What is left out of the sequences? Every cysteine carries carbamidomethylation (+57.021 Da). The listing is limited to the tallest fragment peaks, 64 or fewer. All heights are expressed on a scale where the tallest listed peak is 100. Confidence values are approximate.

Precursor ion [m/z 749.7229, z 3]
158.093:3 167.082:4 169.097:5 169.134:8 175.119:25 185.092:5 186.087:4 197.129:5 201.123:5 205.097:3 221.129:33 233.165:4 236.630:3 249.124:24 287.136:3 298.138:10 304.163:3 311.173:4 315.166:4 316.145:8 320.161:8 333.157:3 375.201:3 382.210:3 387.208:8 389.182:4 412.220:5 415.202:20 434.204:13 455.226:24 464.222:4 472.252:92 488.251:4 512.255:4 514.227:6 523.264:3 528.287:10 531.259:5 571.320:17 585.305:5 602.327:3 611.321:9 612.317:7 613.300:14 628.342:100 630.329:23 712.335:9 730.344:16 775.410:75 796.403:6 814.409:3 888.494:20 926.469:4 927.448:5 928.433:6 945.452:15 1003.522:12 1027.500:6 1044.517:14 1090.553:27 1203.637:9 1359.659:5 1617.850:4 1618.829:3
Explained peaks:
- y1, 175.12
- y2, 304.16
- y3, 375.20
- y4, 472.25
- y4++, 236.63
- y5, 571.32
- y6, 628.34
- y7, 775.41
- y8, 888.49
- y9, 1003.52
- y10, 1090.55
- y11, 1203.64
- y11++, 602.33
- b2, 249.12
- b3, 320.16
- b4, 434.20
- b5, 531.26
- b6, 630.33
- b8, 814.41
- b9, 945.45
- b10, 1044.52
- b13, 1359.66
- y1-NH3, 158.09
- y2-NH3, 287.14
- y4-NH3, 455.23
- y6-NH3, 611.32
- b5-NH3, 514.23
- b6-H2O, 612.32
- b6-NH3, 613.30
- b8-H2O, 796.40
- b9-H2O, 927.45
- b9-NH3, 928.43
- b10-NH3, 1027.50
- a2, 221.13
- internal-PS-H2O, 167.08
- internal-PA, 169.10
- internal-PV-CO, 169.13
- internal-PS, 185.09
- internal-AN, 186.09
- internal-PV, 197.13
- internal-IS, 201.12
- internal-FG, 205.10
- internal-PAE, 298.14
- internal-NPV, 311.17
- internal-FAN, 333.16
- internal-ANPV, 382.21
- internal-VPSM, 415.20
- internal-PVPSM, 512.26
- internal-PSMVI, 528.29
Peptide: TFANPVPSMVISDLFGVPAER
Conf.: confident
Molecular formula: C102H159N25O30S
Intensity explained: 90%
Backbone bonds with an ion: 18 of 20
Protein match: Putative cytochrome P450 (cyp7863, Q70AS3)
Taxon: Streptomyces peucetius
Neutral mass: 2246.147 Da
Residues whose order the peaks leave open: T1-F2, P7-S8

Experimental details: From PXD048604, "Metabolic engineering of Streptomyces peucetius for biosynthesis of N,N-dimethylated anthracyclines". Sampled organism(s): Streptomyces peucetius subsp. caesius. Digestion: trypsin. For these measurements the instrument was Q Exactive HF and fragmentation was done by HCD.